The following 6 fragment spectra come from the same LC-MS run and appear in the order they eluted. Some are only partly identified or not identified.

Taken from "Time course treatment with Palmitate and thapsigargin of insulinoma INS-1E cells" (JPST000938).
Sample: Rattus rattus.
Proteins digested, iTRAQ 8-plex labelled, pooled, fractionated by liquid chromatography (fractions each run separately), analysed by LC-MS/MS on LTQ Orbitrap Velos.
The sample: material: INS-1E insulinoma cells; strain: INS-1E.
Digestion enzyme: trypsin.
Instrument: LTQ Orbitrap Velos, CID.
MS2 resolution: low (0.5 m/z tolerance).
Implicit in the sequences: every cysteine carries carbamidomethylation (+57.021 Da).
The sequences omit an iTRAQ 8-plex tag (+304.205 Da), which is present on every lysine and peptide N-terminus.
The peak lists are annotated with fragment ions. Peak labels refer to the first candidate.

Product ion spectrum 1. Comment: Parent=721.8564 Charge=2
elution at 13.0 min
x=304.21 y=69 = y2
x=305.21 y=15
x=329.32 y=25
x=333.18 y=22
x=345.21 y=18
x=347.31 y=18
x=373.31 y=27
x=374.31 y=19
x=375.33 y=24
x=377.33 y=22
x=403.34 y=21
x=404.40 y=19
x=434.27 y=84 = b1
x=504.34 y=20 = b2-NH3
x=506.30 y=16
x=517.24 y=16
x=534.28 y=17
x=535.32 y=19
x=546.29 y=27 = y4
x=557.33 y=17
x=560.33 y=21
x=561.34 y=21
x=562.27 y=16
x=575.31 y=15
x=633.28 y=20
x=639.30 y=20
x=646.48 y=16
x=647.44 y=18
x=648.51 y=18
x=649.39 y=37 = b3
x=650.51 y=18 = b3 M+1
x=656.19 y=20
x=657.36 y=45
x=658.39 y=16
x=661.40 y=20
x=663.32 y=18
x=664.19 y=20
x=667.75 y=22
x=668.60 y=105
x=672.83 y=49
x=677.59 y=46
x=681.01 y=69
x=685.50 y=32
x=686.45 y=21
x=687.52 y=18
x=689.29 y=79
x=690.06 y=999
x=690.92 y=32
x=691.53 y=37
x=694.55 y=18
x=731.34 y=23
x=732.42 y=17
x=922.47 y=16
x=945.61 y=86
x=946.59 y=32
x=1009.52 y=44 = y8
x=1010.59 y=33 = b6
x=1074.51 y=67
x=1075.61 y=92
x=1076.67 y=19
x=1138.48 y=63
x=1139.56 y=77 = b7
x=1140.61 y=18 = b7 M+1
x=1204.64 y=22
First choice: ESQM(+15.99)TIEER [high]
Elemental formula: C51[13C]7H99N16[15N]O23S; Theoretical neutral mass: 1441.7026 Da; Error: -3.0 ppm; Share of listed intensity explained: 14%

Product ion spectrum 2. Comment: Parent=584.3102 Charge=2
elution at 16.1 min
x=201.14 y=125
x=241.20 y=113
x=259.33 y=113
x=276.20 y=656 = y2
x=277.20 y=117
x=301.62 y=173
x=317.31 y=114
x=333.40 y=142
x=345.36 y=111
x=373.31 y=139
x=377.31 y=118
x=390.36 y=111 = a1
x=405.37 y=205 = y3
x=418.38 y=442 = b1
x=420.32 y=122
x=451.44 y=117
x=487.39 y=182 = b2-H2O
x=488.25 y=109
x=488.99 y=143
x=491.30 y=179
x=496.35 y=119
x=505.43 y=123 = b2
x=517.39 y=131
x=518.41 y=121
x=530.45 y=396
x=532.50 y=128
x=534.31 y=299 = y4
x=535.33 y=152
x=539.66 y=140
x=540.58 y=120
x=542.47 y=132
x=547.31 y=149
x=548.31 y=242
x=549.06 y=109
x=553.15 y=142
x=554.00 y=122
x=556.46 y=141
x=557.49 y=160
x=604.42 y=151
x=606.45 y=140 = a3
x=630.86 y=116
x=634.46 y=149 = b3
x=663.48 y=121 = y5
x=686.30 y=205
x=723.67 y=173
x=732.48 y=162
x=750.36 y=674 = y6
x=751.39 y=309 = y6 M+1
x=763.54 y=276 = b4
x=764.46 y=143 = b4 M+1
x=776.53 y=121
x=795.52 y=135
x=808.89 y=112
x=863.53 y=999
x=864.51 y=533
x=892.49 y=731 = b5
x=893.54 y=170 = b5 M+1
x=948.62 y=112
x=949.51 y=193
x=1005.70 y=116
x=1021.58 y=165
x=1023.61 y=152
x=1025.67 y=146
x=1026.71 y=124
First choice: LSEEETR [very low] / ISEEETR [very low]

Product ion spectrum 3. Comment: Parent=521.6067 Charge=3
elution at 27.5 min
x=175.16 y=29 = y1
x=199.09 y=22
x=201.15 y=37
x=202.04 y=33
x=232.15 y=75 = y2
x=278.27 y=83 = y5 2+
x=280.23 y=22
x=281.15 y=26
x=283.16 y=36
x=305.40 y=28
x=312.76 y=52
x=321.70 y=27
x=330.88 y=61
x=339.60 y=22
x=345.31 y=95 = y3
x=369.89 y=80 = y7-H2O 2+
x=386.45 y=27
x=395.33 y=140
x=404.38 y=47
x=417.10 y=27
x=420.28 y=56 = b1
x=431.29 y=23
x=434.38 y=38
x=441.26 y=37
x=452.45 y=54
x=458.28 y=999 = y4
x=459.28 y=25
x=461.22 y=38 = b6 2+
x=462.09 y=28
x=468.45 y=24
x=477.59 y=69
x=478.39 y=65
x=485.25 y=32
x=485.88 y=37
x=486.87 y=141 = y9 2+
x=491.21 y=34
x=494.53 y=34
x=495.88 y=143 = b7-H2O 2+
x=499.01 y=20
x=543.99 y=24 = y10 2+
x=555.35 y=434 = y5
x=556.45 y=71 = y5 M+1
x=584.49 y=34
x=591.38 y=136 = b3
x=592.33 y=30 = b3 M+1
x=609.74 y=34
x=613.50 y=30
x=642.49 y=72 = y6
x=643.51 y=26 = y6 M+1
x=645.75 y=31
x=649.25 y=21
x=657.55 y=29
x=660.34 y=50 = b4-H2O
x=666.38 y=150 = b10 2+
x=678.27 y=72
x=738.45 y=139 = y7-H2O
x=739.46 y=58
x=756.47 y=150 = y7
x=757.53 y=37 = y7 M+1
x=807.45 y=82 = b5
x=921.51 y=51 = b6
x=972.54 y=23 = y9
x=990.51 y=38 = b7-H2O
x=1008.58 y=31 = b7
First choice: DGNSENSPLIGR [very high]
Elemental formula: C57[13C]7H107N20[15N]O24; Theoretical neutral mass: 1561.8003 Da; Error: -1.3 ppm; Share of listed intensity explained: 70%

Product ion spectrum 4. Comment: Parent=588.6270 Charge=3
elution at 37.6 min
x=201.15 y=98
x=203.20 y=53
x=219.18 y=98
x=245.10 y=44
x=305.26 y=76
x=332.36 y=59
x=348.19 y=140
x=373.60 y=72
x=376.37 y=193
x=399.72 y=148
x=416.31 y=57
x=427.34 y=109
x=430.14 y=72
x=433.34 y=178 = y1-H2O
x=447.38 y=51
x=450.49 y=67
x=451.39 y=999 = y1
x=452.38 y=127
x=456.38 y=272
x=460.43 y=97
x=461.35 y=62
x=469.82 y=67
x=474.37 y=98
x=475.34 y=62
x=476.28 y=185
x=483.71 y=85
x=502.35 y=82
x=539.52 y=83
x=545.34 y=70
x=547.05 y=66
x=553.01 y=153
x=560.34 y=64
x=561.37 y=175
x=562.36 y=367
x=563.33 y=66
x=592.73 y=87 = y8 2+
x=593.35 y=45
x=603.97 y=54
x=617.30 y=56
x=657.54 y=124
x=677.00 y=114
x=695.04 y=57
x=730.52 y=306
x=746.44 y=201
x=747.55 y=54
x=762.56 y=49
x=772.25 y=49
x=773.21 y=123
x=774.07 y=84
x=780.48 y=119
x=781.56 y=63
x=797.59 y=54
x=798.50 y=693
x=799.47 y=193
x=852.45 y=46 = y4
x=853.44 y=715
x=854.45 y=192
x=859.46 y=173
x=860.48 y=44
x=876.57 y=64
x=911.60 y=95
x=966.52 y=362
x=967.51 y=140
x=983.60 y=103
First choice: M(+15.99)EGGCGSQWK [moderate]

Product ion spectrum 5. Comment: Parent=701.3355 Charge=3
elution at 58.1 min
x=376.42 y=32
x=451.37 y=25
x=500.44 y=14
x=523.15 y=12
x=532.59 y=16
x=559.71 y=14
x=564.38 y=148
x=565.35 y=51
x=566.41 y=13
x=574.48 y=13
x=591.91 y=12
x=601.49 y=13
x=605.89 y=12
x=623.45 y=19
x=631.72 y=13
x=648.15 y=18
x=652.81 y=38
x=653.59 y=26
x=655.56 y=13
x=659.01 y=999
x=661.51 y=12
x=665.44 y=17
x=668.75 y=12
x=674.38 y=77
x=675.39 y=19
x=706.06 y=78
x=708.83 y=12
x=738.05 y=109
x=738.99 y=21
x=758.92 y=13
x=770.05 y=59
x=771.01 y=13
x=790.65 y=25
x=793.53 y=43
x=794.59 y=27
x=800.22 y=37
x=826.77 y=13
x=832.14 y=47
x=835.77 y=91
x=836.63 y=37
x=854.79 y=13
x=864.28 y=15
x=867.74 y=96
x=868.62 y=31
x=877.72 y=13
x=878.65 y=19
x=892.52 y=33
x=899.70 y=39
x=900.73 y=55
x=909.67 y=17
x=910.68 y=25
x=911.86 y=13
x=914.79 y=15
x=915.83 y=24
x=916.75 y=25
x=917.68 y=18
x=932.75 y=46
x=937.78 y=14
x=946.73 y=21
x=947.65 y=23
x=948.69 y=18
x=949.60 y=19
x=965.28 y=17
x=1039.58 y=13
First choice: no peptide assigned

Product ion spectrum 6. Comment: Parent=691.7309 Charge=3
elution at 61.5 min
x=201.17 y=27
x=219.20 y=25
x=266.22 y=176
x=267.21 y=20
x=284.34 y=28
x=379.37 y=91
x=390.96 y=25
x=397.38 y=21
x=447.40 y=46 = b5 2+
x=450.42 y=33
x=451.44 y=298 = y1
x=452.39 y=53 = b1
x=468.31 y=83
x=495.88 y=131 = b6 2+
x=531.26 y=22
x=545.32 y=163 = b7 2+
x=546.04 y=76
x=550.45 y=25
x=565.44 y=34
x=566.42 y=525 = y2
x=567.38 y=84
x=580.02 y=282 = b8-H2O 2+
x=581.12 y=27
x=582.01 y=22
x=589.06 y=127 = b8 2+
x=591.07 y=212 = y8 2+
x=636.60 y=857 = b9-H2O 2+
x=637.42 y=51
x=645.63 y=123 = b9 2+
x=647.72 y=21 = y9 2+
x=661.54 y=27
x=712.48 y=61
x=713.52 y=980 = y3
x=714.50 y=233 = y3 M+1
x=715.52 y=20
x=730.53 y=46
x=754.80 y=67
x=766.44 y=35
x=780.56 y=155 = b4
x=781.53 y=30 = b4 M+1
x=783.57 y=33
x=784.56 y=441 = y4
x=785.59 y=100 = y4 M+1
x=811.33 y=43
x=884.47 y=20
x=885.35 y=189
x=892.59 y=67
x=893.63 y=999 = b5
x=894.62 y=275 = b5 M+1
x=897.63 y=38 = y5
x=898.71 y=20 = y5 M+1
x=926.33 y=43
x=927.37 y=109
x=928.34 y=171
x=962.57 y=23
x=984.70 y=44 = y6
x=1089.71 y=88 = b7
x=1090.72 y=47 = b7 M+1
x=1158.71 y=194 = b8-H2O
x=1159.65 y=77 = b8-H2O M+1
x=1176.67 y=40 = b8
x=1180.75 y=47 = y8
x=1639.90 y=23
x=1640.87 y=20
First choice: FDNVLPVSLAFDK [very high]
Elemental formula: C83[13C]14H153N21[15N]2O26; Theoretical neutral mass: 2072.1768 Da; Error: -2.8 ppm; Share of listed intensity explained: 78%